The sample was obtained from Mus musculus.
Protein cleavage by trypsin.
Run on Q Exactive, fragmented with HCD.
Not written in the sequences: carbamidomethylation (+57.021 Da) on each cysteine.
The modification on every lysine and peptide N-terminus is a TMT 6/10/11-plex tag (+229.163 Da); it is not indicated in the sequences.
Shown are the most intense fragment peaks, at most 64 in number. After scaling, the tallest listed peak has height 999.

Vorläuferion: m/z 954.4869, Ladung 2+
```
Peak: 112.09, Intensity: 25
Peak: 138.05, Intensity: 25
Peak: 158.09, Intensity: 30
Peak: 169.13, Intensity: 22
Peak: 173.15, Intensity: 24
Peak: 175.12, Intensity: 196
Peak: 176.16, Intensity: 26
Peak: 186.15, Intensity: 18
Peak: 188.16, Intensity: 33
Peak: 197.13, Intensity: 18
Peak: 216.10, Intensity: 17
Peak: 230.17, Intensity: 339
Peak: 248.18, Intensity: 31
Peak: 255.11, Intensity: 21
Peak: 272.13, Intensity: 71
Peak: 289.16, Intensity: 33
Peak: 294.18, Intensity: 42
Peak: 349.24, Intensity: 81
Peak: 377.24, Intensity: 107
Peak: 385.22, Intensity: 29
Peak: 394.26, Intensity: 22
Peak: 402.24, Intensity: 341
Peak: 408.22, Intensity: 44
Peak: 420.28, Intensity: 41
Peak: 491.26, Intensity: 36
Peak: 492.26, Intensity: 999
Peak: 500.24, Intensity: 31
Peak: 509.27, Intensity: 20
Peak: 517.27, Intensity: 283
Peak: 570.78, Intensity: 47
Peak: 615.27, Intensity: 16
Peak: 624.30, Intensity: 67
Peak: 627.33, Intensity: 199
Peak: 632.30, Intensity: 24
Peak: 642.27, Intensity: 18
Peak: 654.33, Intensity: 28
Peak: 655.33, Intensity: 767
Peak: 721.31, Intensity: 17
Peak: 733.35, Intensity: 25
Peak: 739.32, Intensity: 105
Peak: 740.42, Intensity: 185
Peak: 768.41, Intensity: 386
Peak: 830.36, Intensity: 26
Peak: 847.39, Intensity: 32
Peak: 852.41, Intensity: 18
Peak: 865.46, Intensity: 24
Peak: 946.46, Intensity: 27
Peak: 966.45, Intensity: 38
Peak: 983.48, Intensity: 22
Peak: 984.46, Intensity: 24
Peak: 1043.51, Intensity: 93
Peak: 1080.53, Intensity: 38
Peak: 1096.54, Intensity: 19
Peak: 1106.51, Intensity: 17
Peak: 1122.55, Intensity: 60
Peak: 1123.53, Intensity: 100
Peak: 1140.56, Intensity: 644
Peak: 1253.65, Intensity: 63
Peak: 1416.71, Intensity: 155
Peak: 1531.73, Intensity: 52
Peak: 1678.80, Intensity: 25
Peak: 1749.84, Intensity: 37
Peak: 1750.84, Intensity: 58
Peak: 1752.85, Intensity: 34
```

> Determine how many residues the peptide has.
Peptide length = 14 residues.

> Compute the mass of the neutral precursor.
Mass (neutral) 1906.959 Da, computed as (m/z − 1.00728) × 2.

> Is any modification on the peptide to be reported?
Modifications to report: none.

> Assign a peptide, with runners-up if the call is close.
* FDYIPPVNTDDLNR - 99%

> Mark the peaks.
- 175.12: y1
- 289.16: y2
- 402.24: y3
- 517.27: y4
- 632.30: y5
- 733.35: y6
- 847.39: y7
- 946.46: y8
- 1043.51: y9
- 1140.56: y10
- 570.78: y10^2+
- 1253.65: y11
- 627.33: y11^2+
- 1416.71: y12
- 1531.73: y13
- 377.24: b1
- 492.26: b2
- 655.33: b3
- 768.41: b4
- 865.46: b5
- 158.09: y1-NH3
- 272.13: y2-NH3
- 385.22: y3-NH3
- 500.24: y4-NH3
- 615.27: y5-NH3
- 830.36: y7-NH3
- 1122.55: y10-H2O
- 1123.53: y10-NH3
- 349.24: a1
- 740.42: a4
- 169.13: int PV-CO
- 197.13: int PV
- 216.10: int NT
- 294.18: int PPV
- 408.22: int PPVN
- 509.27: int PPVNT
- 624.30: int PPVNTD
- 642.27: int PVNTDD
- 112.09: immonium R-NH3
- 230.17: cleaved tag